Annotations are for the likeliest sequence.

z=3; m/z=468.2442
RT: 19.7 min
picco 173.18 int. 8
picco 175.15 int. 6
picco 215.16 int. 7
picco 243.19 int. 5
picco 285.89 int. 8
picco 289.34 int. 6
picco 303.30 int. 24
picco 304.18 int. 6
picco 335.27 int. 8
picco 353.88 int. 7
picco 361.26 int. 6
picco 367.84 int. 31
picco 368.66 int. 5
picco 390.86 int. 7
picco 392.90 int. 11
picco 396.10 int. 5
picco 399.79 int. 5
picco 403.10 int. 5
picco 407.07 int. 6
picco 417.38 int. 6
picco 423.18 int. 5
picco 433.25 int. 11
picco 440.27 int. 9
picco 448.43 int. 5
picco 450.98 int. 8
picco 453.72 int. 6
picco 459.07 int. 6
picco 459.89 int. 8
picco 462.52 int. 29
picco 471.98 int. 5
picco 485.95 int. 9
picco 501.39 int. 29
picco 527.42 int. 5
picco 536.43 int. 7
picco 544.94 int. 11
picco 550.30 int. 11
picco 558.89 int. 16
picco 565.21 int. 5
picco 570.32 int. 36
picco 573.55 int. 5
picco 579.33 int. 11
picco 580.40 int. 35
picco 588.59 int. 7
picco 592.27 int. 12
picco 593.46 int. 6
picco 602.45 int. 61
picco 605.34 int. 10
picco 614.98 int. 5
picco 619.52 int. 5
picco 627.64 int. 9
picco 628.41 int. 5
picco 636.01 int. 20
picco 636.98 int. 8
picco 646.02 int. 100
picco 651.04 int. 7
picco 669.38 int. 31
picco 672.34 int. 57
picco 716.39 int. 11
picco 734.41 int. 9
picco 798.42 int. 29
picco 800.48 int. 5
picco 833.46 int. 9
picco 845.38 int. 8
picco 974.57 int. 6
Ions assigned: {"570.32": "y4", "367.84": "b6++", "669.38": "y5", "798.42": "y6", "462.52": "precursor-H2O+++", "303.30": "b5++", "716.39": "b6-H2O", "550.30": "b9++", "433.25": "y3", "605.34": "b5", "485.95": "b8++", "833.46": "b7", "734.41": "b6", "285.89": "y4++", "335.27": "y5++", "417.38": "b7++", "175.15": "y1", "573.55": "y9++", "399.79": "y6++"}
Matches:
* RTPLHEVHEER (prob. 0.99)
Modified residues: none
Molecular formula: C59H95N21O19
Matched intensity: 34%
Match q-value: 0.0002
Neutral mass: 1401.711 Da

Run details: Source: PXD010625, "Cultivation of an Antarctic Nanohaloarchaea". Recorded for this sample: run type: fraction series; organism: Candidatus Nanohaloarchaeum antarcticus with Halorubrum lacusprofundi (enrichment co-culture); material: cells (whole cell protein extract); extract: SDS-PAGE gel slice, in-gel trypsin digest; fraction: gel slice 52-95 kDa. Cleaved with trypsin. Data acquired on Orbitrap Fusion Lumos. Fragment m/z values are accurate only to about 0.5.